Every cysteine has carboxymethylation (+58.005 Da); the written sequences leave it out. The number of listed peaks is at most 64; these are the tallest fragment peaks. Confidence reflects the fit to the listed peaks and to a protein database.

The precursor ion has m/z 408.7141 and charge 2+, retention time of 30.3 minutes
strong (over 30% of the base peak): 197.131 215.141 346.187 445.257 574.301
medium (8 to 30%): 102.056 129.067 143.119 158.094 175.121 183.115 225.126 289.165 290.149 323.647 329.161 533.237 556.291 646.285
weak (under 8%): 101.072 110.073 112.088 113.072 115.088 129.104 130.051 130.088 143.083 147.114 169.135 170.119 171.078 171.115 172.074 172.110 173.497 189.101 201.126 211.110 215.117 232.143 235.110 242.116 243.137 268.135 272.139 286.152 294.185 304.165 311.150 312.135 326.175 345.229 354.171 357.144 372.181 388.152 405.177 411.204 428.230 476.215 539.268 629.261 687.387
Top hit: EIEVGGGR
Estimated probability: 0.99
Other candidates: none in contention
Calculated monoisotopic mass: 815.4137 Da
Mass error: -0.1 ppm
Matched intensity: 62%
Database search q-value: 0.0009
Observed mass: 815.414 Da
Stretches of unproven order: none
Ion assignments:
* 102.056 = a1
* 112.088 = R-NH3 immonium
* 158.094 = y1-NH3
* 172.074 = GGG internal
* 175.121 = y1
* 215.117 = y2-NH3
* 215.141 = a2
* 225.126 = b2-H2O
* 232.143 = y2
* 243.137 = b2
* 272.139 = y3-NH3
* 289.165 = y3
* 329.161 = y4-NH3
* 346.187 = y4
* 354.171 = b3-H2O
* 372.181 = b3
* 428.230 = y5-NH3
* 445.257 = y5
* 556.291 = y6-H2O
* 574.301 = y6
* 687.387 = y7

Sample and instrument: The origin of the sample is Sus scrofa. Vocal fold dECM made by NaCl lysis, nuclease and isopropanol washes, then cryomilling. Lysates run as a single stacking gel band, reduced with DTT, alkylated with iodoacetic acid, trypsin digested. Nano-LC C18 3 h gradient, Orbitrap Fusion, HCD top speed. The sample: material: small intestinal submucosa; treatment: decellularized (commercial). The digesting enzyme was trypsin. MS/MS acquired on Orbitrap Fusion.